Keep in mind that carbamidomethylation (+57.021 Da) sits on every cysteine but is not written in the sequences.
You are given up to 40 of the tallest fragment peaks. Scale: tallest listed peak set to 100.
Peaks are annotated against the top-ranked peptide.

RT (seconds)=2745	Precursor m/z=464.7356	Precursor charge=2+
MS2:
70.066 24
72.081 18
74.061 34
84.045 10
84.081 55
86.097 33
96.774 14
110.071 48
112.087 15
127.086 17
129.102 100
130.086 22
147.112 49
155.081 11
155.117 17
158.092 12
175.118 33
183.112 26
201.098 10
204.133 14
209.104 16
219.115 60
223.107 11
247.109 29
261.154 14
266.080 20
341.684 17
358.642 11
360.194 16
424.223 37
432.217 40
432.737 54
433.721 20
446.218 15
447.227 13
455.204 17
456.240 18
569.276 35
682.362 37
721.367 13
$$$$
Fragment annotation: y1+ (147.112); y2+ (261.154); y4+ (432.217); y5+ (569.276); y6+ (682.362); y6++ (341.684); b2+ (247.109); b3+ (360.194); y1-H2O+ (129.102); y1-NH3+ (130.086); b2-CH4SO+ (183.112); a2+ (219.115); prec-CH4SO++ (432.737); imm V (72.081); imm K-NH3 (84.081); imm L/I (86.097); imm H (110.071)
First choice: M(ox)VLHGNNK
Match probability: 99%
PTMs: oxidation on M1 | Calculated mass: 927.4596 Da | Intensity explained: 62% | Cleavages seen: 5 of 7 | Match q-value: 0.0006 | Precursor neutral mass: 927.457 Da

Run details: Cleaved with trypsin. The mass spectrometer used was Q Exactive, with HCD as the fragmentation method.